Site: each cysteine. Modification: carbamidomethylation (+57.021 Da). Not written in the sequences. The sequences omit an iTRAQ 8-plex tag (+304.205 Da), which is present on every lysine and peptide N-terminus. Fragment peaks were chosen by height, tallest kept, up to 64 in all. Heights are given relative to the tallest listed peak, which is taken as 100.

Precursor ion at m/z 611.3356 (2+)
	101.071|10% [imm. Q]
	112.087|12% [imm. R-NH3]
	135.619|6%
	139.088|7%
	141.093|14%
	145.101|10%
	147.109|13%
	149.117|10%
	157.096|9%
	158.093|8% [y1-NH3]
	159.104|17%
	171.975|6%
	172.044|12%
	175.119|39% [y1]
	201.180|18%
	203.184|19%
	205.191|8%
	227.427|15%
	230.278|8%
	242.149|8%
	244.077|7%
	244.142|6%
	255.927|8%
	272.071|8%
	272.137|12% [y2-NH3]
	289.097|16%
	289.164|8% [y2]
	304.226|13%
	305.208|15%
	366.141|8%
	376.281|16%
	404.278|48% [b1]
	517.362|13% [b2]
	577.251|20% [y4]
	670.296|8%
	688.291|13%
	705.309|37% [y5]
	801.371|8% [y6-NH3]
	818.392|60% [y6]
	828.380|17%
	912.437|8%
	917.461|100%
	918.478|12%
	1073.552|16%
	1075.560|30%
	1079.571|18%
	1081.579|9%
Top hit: VIQCQNR (probable, 95%)
PTMs: only the fixed ones | Chemical formula: C43[13C]7H88N17[15N]O15S | Theoretical neutral mass: 1220.6602 Da | Precursor error: -2.9 ppm | Intensity explained: 35% | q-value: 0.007 | Observed mass: 1220.657 Da | Residues whose order the peaks leave open: C4-Q5

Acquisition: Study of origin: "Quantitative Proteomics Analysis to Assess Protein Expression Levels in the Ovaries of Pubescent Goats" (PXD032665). The sample analysed here came from Capra hircus. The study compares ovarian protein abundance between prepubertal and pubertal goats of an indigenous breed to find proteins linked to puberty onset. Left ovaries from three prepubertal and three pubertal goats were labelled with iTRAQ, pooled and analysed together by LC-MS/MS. The sample: strain: Anhui white goat; material: ovary; itraq mix: prepubertal and pubertal ovaries. Enzyme used for proteolysis: trypsin. The mass spectrometer used for acquisition was Q Exactive HF.